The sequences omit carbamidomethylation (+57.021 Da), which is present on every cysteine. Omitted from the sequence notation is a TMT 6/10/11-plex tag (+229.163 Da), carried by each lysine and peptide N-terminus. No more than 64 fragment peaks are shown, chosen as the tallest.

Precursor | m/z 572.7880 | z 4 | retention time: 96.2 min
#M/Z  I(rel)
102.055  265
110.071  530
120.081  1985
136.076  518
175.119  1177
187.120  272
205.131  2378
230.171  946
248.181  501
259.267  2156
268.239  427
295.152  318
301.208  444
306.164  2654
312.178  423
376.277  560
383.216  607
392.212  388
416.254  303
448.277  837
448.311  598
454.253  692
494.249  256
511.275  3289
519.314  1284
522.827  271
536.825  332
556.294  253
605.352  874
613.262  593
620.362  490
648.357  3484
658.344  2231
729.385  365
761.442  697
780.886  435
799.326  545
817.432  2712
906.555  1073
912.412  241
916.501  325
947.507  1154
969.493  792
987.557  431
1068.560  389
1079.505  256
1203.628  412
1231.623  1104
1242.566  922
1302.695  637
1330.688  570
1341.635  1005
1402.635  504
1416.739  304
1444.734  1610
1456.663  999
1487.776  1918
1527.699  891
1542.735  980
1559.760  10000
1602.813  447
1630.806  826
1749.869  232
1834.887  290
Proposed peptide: AFAELADVYVNDAFGAAHR plus a sodium ion in place of a proton (+21.982 Da), site not determined, probability 90%
Protein match: Phosphoglycerate kinase (pgk, P40924); Residues: 133-151; Protein's organism: Bacillus subtilis; Neutral mass: 2287.123 Da
Peak assignments: 175.119 y1+, 312.178 y2+, 383.216 y3+, 454.253 y4+, 511.275 y5+, 658.344 y6+, 729.385 y7+, 1456.663 y13+, 1527.699 y14+, 301.208 b1+, 448.277 b2+, 519.314 b3+, 648.357 b4+, 761.442 b5+, 969.493 b7+, 1068.560 b8+, 1231.623 b9+, 1330.688 b10+, 1444.734 b11+, 1559.760 b12+, 1630.806 b13+, 1834.887 b15+, 295.152 y2-NH3+, 494.249 y5-NH3+, 1542.735 b12-NH3+, 620.362 a4+, 1203.628 a9+, 1302.695 a10+, 1416.739 a11+, 1602.813 a13+, 102.055 immonium E, 110.071 immonium H, 120.081 immonium F, 136.076 immonium Y, 230.171 whole tag

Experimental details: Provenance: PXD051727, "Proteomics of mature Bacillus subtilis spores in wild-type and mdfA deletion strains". Origin (species): Bacillus subtilis PY79. Conditions of this sample: strain: PY79; material: mature spores; extract: high pH reversed-phase peptide fraction; fraction: 5. Protein digestion was performed with trypsin. Acquisition instrument: Orbitrap Fusion.